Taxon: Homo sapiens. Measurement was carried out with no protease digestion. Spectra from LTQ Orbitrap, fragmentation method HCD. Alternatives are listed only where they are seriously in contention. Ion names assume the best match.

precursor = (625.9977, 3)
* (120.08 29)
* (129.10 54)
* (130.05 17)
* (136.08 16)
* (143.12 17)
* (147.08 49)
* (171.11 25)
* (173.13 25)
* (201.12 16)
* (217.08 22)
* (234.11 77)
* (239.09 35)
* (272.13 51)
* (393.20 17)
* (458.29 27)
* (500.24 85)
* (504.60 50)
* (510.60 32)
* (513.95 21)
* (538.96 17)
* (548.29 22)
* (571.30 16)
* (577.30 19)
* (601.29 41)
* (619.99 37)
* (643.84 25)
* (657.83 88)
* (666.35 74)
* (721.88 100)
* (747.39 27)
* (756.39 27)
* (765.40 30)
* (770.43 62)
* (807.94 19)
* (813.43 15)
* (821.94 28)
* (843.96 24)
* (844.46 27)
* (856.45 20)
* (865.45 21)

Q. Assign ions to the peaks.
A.
y1 147.08
y2 234.11
b2 272.13
b6++ 393.20
b8++ 500.24
b10++ 601.29
b11++ 657.83
b12++ 721.88
b13++ 765.40
b14++ 821.94
b15++ 865.45
y1-NH3 130.05
y2-NH3 217.08
b13-H2O++ 756.39
b14-NH3++ 813.43
b15-H2O++ 856.45
p-H2O+++ 619.99
internal-SL-CO 173.13
internal-SL 201.12

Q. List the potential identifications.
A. RDRDLEVDTTLKSLSQ
Assignment confidence: 0.99